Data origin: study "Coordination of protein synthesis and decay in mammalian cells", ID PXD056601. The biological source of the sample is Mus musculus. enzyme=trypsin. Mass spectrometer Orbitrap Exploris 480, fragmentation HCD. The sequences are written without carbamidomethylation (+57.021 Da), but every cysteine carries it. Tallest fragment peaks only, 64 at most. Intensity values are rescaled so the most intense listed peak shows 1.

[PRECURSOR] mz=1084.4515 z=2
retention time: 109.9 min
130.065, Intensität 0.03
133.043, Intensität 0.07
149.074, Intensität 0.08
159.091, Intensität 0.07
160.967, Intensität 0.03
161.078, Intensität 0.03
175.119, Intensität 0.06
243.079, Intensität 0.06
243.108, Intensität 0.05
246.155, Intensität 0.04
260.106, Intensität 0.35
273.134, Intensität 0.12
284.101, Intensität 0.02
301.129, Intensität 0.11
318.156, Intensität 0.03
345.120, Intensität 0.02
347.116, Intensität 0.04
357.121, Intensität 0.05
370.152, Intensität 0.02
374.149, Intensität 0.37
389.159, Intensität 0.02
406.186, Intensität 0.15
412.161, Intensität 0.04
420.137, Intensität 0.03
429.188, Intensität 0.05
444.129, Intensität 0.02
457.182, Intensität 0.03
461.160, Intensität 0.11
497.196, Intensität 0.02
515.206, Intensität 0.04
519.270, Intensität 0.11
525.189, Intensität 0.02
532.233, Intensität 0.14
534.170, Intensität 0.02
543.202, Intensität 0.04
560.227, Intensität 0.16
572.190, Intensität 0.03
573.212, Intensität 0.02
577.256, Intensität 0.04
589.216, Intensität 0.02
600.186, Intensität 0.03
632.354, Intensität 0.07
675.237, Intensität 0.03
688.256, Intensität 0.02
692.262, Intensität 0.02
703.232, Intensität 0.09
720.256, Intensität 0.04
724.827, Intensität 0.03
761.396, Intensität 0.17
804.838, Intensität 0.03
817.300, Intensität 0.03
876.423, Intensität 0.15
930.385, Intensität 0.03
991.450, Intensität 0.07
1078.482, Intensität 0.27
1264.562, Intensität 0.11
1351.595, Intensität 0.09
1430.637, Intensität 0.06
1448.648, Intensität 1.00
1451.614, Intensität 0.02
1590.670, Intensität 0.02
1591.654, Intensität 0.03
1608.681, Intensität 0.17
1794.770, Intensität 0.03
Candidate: MQNWCPSWSDDEIICAR (high, 99%)
Modifications: only the fixed ones; Intensity explained: 87%; Bond coverage: 15 of 16; Taxon: Mus musculus; Neutral mass: 2166.888 Da; Residues the ladder does not order: M1-Q2
Ions assigned: 133.043 immonium C(cam) | 159.091 immonium W | 175.119 y(1) | 243.079 b(2)-NH3 | 243.108 int(QN) | 246.155 y(2) | 260.106 b(2) | 273.134 int(NW-CO) | 301.129 int(NW) | 345.120 int(CPS) | 347.116 int(WC) | 357.121 b(3)-NH3 | 374.149 b(3) | 389.159 y(3)-NH3 | 406.186 y(3) | 429.188 int(QNW) | 461.160 int(NWC) | 519.270 y(4) | 532.233 a(4) | 543.202 b(4)-NH3 | 560.227 b(4) | 589.216 int(QNWC) | 632.354 y(5) | 688.256 int(PSWSDD) | 692.262 a(5) | 703.232 b(5)-NH3 | 720.256 b(5) | 724.827 y(12) 2+ | 761.396 y(6) | 804.838 y(13) 2+ | 876.423 y(7) | 991.450 y(8) | 1078.482 y(9) | 1264.562 y(10) | 1351.595 y(11) | 1430.637 y(12)-H2O | 1448.648 y(12) | 1590.670 y(13)-H2O | 1591.654 y(13)-NH3 | 1608.681 y(13) | 1794.770 y(14)